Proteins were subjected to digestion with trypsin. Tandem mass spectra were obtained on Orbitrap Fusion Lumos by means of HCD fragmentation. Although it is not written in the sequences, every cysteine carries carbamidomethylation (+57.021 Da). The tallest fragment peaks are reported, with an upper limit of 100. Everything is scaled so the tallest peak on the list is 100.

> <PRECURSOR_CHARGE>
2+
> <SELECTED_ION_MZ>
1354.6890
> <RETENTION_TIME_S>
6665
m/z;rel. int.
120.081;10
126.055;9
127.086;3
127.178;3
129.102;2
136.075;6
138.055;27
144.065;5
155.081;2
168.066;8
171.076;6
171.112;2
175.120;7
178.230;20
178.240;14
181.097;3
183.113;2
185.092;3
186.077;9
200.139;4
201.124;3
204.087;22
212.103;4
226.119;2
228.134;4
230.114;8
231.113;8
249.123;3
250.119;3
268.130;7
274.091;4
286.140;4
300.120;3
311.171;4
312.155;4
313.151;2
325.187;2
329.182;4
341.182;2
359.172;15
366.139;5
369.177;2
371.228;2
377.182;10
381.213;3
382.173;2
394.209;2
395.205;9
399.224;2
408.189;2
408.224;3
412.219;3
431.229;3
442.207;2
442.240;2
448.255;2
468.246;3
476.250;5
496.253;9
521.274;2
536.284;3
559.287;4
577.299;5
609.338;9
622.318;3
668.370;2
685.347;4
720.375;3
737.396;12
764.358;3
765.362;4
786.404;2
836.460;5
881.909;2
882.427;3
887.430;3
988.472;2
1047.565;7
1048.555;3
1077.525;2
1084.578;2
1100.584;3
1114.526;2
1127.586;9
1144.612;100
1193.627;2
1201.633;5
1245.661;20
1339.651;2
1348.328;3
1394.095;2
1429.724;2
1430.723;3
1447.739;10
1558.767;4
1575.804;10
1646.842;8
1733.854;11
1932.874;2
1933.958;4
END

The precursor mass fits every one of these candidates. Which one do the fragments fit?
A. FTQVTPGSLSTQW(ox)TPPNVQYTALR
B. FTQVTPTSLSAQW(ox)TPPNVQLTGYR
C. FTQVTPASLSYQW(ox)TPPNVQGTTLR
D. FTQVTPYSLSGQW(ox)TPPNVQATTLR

B

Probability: 0.90
Assigned peaks:
m/z 120.081: F immonium
m/z 136.075: Y immonium
m/z 175.120: y1
m/z 183.113: internal VT-H2O
m/z 200.139: internal QV-CO
m/z 201.124: internal VT
m/z 212.103: internal PN
m/z 228.134: internal QV
m/z 230.114: internal TQ
m/z 231.113: b2-H2O
m/z 249.123: b2
m/z 268.130: internal PTS-H2O
m/z 286.140: internal PTS
m/z 311.171: internal PNV
m/z 329.182: internal TQV
m/z 359.172: b3-H2O
m/z 377.182: b3
m/z 395.205: y3
m/z 399.224: internal VTPT
m/z 408.224: internal PPNV
m/z 448.255: a4
m/z 476.250: b4
m/z 496.253: y4
m/z 536.284: internal PPNVQ
m/z 559.287: b5-H2O
m/z 577.299: b5
m/z 609.338: y5
m/z 720.375: y6-NH3
m/z 737.396: y6
m/z 836.460: y7
m/z 1047.565: y9
m/z 1127.586: y10-NH3
m/z 1144.612: y10
m/z 1245.661: y11
m/z 1429.724: y12-H2O
m/z 1430.723: y12-NH3
m/z 1447.739: y12
m/z 1558.767: y13-NH3
m/z 1575.804: y13
m/z 1646.842: y14
m/z 1733.854: y15
m/z 1933.958: y17